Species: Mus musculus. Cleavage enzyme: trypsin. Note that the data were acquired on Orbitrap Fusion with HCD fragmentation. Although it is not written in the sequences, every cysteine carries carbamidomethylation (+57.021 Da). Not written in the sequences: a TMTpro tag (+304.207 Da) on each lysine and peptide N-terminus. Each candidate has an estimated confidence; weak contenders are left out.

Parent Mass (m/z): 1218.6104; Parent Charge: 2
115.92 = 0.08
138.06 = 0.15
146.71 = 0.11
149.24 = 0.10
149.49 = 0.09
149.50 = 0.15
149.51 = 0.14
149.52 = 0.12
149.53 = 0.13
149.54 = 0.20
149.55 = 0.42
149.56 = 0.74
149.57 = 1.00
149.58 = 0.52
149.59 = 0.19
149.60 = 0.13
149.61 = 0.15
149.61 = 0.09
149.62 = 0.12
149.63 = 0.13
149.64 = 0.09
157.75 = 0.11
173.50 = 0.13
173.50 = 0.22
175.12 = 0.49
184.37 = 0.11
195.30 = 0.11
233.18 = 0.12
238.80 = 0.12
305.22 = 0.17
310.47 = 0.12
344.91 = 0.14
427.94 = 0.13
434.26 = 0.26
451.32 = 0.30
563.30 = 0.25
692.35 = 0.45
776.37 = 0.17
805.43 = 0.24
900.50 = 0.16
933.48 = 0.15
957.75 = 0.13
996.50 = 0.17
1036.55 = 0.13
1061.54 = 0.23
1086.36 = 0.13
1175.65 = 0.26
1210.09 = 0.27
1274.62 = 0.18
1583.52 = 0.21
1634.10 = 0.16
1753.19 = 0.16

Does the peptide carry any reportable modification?
No modifications to list.

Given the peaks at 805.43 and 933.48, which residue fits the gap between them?
That is a gap of 128.05, so it matches glutamine (Q) (residue mass 128.06).

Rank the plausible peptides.
EEELQQTLQQEQNMLDR, probability 99%

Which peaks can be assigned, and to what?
{"y(1)+": 175.12, "b(3)+": 692.35, "precursor-NH3++": 1210.09, "b(1)+": 434.26, "b(2)+": 563.30, "b(4)+": 805.43, "b(6)+": 1061.54, "y(10)+": 1274.62, "whole tag": 305.22, "y(6)+": 776.37, "b(5)+": 933.48}

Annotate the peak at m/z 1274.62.
The signal at m/z 1274.62 corresponds to y(10)+, namely the last 10 residues (LQQEQNMLDR), charge 1+.

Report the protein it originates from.
Plectin (Plec, Q9QXS1), residues 2207 to 2223.

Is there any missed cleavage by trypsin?
None.

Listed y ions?
y1, y6 and y10.